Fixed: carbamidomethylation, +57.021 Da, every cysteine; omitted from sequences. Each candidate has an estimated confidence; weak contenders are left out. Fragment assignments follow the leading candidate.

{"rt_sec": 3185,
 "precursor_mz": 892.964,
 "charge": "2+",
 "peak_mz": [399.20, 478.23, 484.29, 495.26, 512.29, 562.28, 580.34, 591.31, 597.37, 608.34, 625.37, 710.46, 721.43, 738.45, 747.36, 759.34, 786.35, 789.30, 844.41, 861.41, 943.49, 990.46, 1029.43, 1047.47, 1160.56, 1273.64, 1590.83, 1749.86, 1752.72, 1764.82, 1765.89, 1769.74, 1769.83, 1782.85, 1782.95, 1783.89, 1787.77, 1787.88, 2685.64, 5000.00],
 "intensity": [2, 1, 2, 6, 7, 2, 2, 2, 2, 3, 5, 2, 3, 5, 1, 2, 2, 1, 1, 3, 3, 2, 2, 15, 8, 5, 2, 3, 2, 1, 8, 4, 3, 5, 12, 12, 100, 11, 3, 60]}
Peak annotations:
mz,ion
562.28,y5
747.36,y7 +NA
861.41,y8 +N
990.46,y9 +E
1047.47,y10 +G
1160.56,y11 +L
1273.64,y12 +L
399.20,b4
512.29,b5 +L
625.37,b6 +L
738.45,b7 +L
495.26,b5-NH3
608.34,b6-NH3
721.43,b7-NH3
484.29,a5
597.37,a6
710.46,a7
Putative peptide: GINNLLLGENNAADQTK - high
Chemical formula: C74H125N23O28; Share of listed intensity explained: 23%; Bond coverage: 8 of 16; Observed mass: 1783.913 Da

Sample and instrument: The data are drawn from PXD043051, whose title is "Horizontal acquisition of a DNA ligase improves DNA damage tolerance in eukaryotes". The sample was prepared from Adineta vaga. The sample: material: whole animal soluble protein extract. The peptides come from proteins digested with trypsin. Instrument | timsTOF Pro.